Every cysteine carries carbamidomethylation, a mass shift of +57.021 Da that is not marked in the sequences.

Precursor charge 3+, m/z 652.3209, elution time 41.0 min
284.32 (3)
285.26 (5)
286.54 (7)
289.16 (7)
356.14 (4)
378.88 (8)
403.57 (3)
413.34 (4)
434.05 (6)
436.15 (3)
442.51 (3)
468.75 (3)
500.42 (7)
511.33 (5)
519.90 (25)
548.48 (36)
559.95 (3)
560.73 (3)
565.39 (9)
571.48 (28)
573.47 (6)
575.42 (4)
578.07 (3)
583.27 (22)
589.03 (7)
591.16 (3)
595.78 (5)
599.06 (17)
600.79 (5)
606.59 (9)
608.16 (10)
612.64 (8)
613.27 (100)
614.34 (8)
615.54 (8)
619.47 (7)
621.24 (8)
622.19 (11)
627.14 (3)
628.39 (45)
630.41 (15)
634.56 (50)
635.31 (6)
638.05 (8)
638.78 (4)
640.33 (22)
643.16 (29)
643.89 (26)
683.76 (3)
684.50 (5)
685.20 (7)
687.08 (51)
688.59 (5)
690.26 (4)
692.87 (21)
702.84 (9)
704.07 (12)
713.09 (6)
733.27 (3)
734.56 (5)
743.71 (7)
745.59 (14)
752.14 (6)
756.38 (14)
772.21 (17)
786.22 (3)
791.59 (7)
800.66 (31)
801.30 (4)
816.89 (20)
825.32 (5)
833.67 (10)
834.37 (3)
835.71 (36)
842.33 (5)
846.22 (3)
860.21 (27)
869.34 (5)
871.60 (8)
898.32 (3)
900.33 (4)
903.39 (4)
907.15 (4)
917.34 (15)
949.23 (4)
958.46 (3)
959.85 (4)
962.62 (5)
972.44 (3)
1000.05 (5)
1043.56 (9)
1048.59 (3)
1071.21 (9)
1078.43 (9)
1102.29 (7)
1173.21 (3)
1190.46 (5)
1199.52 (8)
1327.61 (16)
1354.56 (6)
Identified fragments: 289.16 (y3 +GGR) | 571.48 (y6 +PGQ) | 628.39 (y7 +G) | 756.38 (y8 +Q) | 378.88 (y8(2+)) | 519.90 (y11(2+) +PGQ) | 548.48 (y12(2+) +G) | 687.08 (y15(2+) +GGY) | 772.21 (y17(2+) +GL) | 800.66 (y18(2+) +G) | 835.71 (y19(2+) +A) | 871.60 (y20(2+) +A) | 907.15 (y21(2+) +A) | 285.26 (b4) | 356.14 (b5 +A) | 413.34 (b6 +G) | 583.27 (b8 +GL) | 640.33 (b9 +G) | 860.21 (b11 +GY) | 917.34 (b12 +G) | 1199.52 (b15 +PGQ) | 1327.61 (b16 +Q) | 692.87 (b17(2+) +G) | 1078.43 (y12-NH3) | 565.39 (b8-H2O) | 622.19 (b9-H2O)
Top candidate: AAAAAGGLGGYGPGQQGPGQGGR
Reliability: 99%
Modifications: none
Molecular formula: C81H127N29O28
Monoisotopic mass: 1953.9405 Da
Precursor mass error: +0.2 ppm
Share of listed intensity explained: 44%
Bond coverage: 13 of 22
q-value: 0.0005
Protein: Major ampullate spidroin 2A variant 3 (MaSp2A3, A0A8X6QY56)
Residues: 3287-3309
Precursor neutral mass: 1953.941 Da

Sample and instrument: Sample organism: Nephila pilipes. The sample: material: dragline silk. The digest was prepared with trypsin. Data acquired on LTQ Orbitrap. MS2 resolution: low (0.5 m/z tolerance).